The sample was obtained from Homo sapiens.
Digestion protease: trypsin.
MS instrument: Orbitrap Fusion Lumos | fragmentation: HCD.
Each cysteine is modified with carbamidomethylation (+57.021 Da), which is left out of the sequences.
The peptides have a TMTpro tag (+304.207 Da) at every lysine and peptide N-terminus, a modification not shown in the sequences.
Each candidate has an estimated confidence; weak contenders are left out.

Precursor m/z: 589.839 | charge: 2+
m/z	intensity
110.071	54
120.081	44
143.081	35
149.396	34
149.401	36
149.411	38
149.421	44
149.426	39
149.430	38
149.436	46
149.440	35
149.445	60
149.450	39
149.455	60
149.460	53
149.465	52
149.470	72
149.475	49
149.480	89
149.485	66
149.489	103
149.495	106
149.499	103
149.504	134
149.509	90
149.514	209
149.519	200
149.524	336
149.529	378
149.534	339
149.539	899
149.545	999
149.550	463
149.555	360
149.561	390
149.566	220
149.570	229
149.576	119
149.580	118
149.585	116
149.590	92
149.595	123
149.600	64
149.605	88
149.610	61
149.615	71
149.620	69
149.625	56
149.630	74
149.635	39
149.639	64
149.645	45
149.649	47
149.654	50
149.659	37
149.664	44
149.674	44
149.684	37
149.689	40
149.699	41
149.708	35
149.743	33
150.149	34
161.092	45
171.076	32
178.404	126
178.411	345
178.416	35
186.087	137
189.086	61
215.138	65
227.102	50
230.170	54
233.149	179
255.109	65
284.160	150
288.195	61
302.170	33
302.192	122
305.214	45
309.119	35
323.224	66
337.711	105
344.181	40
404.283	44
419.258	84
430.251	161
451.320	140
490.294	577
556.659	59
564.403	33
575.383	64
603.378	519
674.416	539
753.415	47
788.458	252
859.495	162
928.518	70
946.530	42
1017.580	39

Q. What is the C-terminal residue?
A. It is leucine or isoleucine (L/I).

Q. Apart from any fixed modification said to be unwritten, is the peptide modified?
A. No.

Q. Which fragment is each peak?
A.
233.149 → y(2)+ +TL
419.258 → b(1)+ +N
490.294 → b(2)+ +A
603.378 → b(3)+ +I
674.416 → b(4)+ +A
788.458 → b(5)+ +N
859.495 → b(6)+ +A
946.530 → b(7)+ +S
215.138 → y(2)-H2O+
302.170 → y(3)-H2O+
928.518 → b(7)-H2O+
575.383 → a(3)+
305.214 → whole tag

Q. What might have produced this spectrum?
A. NAIANASTL
Confidence: 99%
Alternatives: n/a

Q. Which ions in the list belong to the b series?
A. b1, b2, b3, b4, b5, b6 and b7.